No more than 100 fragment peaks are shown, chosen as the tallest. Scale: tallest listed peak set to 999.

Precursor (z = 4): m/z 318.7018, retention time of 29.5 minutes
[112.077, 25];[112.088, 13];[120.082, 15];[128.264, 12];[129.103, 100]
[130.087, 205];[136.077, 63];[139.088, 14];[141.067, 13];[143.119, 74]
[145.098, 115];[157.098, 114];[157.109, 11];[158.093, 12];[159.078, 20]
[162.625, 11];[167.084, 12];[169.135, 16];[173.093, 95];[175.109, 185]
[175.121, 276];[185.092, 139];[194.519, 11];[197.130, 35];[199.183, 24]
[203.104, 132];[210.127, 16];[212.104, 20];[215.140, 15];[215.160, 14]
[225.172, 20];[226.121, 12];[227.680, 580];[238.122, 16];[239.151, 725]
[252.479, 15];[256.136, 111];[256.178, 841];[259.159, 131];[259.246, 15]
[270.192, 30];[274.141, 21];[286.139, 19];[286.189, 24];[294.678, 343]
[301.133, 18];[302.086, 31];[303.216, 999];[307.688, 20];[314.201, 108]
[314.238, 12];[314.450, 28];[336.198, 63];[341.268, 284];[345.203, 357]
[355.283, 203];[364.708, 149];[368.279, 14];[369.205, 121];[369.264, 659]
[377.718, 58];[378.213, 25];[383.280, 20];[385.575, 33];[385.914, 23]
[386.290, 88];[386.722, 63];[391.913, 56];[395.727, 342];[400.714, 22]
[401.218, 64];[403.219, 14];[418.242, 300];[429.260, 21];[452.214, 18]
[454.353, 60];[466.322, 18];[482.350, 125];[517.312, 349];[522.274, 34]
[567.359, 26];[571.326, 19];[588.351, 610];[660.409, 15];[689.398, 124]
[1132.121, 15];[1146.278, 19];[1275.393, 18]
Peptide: VRIITTAVDKR
Certainty: 99%
Alternative assignments: none
Modified residues: none; Formula: C55H102N18O16; Monoisotopic mass: 1270.7721 Da; Precursor error: +4.7 ppm; Intensity explained: 75%; From protein: Uridine-cytidine kinase-like 1 (UCKL1, Q9NWZ5); Location: 501-511
Assigned peaks:
175.121 y1
303.216 y2
418.242 y3
517.312 y4
259.159 y4 2+
588.351 y5
294.678 y5 2+
689.398 y6
345.203 y6 2+
395.727 y7 2+
256.178 b2
369.264 b3
482.350 b4
157.109 y1-H2O
158.093 y1-NH3
286.189 y2-NH3
401.218 y3-NH3
571.326 y5-NH3
336.198 y6-H2O 2+
386.722 y7-H2O 2+
239.151 b2-NH3
341.268 a3
454.353 a4
314.201 parent-H2O 4+
145.098 internal-TA-CO
173.093 internal-TA
175.109 internal-TT-CO
185.092 internal-TT-H2O
197.130 internal-IT-H2O
203.104 internal-TT
215.140 internal-IT
270.192 internal-RI
274.141 internal-TTA
286.139 internal-AVD
383.280 internal-RII
112.088 imm R-NH3
314.450 parent-H2O 4+ isotope

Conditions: Taxon: Homo sapiens. Enzymatic digestion was performed using trypsin. Acquired with HCD fragmentation.